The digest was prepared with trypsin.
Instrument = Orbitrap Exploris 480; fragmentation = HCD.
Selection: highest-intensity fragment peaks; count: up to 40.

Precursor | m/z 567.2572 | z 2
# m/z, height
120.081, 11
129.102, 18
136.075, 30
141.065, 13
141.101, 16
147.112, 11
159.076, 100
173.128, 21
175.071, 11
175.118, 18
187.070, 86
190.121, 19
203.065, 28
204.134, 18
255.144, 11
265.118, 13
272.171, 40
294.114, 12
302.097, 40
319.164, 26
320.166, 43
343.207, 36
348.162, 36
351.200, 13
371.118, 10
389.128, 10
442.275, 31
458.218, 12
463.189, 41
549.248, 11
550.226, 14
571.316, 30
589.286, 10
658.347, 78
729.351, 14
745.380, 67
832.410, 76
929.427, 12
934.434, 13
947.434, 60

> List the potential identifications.
DADSSSEVAPR (confidence 99%)

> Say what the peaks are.
a2 159.076, int(SS) 175.071, y1 175.118, b2 187.070, int(DS) 203.065, y2-NH3 255.144, y2 272.171, b3 302.097, y3 343.207, b4-H2O 371.118, b4 389.128, y4 442.275, y5 571.316, y6 658.347, y7 745.380, y8 832.410, y9-H2O 929.427, y9 947.434

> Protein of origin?
Enhanced Nuclear RnaI (RNAi), T. Duchaine (enri-1, Q9U5C0), residues 267 to 277.

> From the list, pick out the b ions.
b2, b3 and b4.

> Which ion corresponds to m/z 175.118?
That's y1 at m/z 175.118, in other words the last residue (R), charge 1+.